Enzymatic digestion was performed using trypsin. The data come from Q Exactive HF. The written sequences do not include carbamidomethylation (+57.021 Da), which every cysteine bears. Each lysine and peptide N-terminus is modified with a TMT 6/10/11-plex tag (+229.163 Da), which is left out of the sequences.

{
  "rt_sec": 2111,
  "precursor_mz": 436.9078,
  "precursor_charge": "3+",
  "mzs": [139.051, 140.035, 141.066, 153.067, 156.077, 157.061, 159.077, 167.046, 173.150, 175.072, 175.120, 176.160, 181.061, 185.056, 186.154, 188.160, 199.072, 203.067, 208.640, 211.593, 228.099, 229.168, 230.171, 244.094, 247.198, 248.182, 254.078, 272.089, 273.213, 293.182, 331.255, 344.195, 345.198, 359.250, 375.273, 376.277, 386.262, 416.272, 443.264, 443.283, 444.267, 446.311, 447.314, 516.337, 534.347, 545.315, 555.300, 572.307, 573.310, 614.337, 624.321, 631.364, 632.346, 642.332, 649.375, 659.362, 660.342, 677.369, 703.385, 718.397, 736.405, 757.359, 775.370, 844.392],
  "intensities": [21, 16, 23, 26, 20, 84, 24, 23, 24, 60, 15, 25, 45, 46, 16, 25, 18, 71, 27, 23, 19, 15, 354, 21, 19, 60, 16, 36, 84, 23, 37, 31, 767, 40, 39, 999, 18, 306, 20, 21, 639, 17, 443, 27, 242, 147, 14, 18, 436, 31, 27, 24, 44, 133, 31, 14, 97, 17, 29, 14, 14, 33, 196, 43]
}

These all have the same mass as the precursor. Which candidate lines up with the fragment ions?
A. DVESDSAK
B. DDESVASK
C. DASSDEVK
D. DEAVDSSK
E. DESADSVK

Result: A, DVESDSAK.

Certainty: almost certain, 99%
Fragment annotation:
141.066: int. SA-H2O
159.077: int. SA
175.072: int. SD-CO
185.056: int. SD-H2O
203.067: int. SD
230.171: intact tag
345.198: b1
359.250: y1-NH3
376.277: y1
416.272: a2
444.267: b2
447.314: y2
516.337: y3-H2O
534.347: y3
545.315: a3
555.300: b3-H2O
573.310: b3
631.364: y4-H2O
632.346: y4-NH3
642.332: b4-H2O
649.375: y4
660.342: b4
718.397: y5-H2O
736.405: y5
757.359: b5-H2O
775.370: b5
844.392: b6-H2O